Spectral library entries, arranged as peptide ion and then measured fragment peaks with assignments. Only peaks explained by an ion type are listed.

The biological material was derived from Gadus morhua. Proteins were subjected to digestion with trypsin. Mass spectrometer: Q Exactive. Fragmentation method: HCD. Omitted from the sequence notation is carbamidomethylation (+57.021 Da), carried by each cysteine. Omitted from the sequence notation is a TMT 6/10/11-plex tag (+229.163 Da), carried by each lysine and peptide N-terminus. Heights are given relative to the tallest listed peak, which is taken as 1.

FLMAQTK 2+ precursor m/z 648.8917
<peaks>
'120.08' '0.154' (Imm-F)
'230.17' '1.000' (intact tag)
'349.24' '0.114' (a1)
'376.28' '0.289' (y1)
'377.24' '0.259' (b1)
'462.33' '0.045' (a2)
'477.32' '0.135' (y2)
'490.32' '0.202' (b2)
'588.36' '0.033' (y3-NH3)
'605.38' '0.097' (y3)
'621.36' '0.171' (b3)
'676.42' '0.136' (y4)
'692.40' '0.115' (b4)
'807.46' '0.146' (y5)
'820.46' '0.086' (b5)
'920.55' '0.139' (y6)
</peaks>
ID confidence: high

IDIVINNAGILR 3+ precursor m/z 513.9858
<peaks>
'158.09' '0.074' (y1-NH3)
'175.12' '0.327' (y1)
'186.09' '0.035' (internal-NA)
'228.13' '0.047' (internal-IN)
'229.09' '0.049' (internal-NN)
'230.17' '0.307' (intact tag)
'271.18' '0.111' (y2-NH3)
'288.20' '0.076' (y2)
'315.26' '0.048' (a1)
'343.25' '0.093' (b1)
'357.15' '0.038' (internal-NNAG)
'458.28' '1.000' (b2)
'458.31' '0.303' (y4)
'529.35' '0.173' (y5)
'543.37' '0.127' (a3)
'571.36' '0.875' (b3)
'626.36' '0.042' (y6-NH3)
'642.44' '0.090' (a4)
'643.39' '0.150' (y6)
'670.43' '0.646' (b4)
'740.40' '0.152' (y7-NH3)
'757.43' '0.287' (y7)
'783.52' '0.097' (b5)
'853.49' '0.064' (y8-NH3)
'870.52' '0.084' (y8)
'897.56' '0.032' (b6)
</peaks>
ID confidence: high

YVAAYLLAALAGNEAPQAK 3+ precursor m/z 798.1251
<peaks>
'136.08' '0.164' (Imm-Y)
'185.13' '0.071' (internal-LA)
'226.12' '0.067' (internal-PQ)
'230.17' '0.228' (intact tag)
'244.09' '0.044' (internal-NE)
'256.17' '0.046' (internal-LAA)
'301.11' '0.054' (internal-GNE)
'336.72' '0.096' (y4 2+)
'372.15' '0.046' (internal-AGNE)
'376.28' '0.331' (y1)
'393.23' '0.046' (b1)
'447.31' '0.266' (y2)
'492.30' '0.067' (b2)
'558.35' '0.046' (y3-NH3)
'563.34' '0.098' (b3)
'575.37' '0.103' (y3)
'634.38' '0.348' (b4)
'672.42' '1.000' (y4)
'743.46' '0.289' (y5)
'854.49' '0.046' (y6-H2O)
'872.50' '0.053' (y6)
'910.52' '0.932' (b6)
'986.55' '0.058' (y7)
'1023.61' '0.184' (b7)
'1026.54' '0.049' (y8-NH3)
'1043.57' '0.183' (y8)
'1094.64' '0.133' (b8)
'1097.58' '0.036' (y9-NH3)
'1114.61' '0.075' (y9)
'1165.68' '0.103' (b9)
</peaks>
ID confidence: high

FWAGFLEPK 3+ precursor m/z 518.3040
<peaks>
'120.08' '0.686' (Imm-F)
'215.14' '0.034' (internal-LE-CO)
'230.17' '0.591' (intact tag)
'237.17' '0.203' (y2 2+)
'243.13' '0.031' (internal-LE)
'349.24' '0.051' (a1)
'376.28' '0.465' (y1)
'377.24' '0.193' (b1)
'460.28' '0.358' (y6 2+)
'473.33' '1.000' (y2)
'535.32' '0.045' (a2)
'563.32' '0.156' (b2)
'584.36' '0.109' (y3-H2O)
'602.37' '0.058' (y3)
'606.36' '0.030' (a3)
'634.36' '0.161' (b3)
'691.38' '0.729' (b4)
'810.45' '0.313' (a5)
'838.45' '0.410' (b5)
'951.53' '0.044' (b6)
</peaks>
ID confidence: high